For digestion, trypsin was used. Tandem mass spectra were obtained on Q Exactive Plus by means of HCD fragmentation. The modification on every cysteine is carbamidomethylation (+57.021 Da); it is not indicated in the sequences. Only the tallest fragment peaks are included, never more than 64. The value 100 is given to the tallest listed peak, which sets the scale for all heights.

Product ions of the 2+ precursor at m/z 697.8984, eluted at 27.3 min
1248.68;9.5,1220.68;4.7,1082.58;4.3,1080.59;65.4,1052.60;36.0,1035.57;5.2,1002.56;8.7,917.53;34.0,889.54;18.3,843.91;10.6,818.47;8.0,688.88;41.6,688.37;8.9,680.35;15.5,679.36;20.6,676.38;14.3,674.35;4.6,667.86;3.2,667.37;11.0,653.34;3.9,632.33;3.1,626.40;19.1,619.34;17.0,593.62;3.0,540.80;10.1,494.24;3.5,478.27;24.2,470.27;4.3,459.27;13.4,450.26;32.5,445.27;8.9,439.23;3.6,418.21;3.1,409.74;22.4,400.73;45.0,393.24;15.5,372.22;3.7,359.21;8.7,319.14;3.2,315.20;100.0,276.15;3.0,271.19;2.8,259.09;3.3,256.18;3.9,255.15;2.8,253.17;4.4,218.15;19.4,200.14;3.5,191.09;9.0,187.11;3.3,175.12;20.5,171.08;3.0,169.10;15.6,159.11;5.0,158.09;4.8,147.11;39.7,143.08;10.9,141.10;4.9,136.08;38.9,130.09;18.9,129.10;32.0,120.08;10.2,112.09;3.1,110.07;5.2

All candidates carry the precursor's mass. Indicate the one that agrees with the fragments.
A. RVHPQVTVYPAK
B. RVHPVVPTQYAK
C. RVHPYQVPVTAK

It is A, RVHPQVTVYPAK. The b and y ion matches total 15 for A, 6 for B and 7 for C.

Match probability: 99%
Explained peaks: 315.20 y3; 1080.59 b9; 400.73 b7-H2O++; 147.11 y1; 136.08 imm. Y; 1052.60 a9; 917.53 b8; 450.26 b8-H2O++; 129.10 y1-H2O; 478.27 y4; 409.74 b7++; 218.15 y2; 130.09 y1-NH3; 889.54 a8; 169.10 PA internal; 393.24 b3; 459.27 b8++; 540.80 b9++; 1248.68 b11; 688.37 PQVTVY internal; 359.21 b6++; 1002.56 y9; 818.47 b7; 110.07 imm. H; 141.10 PA-CO internal; 1220.68 y11-H2O; 256.18 b2; 200.14 y2-H2O; 112.09 imm. R-NH3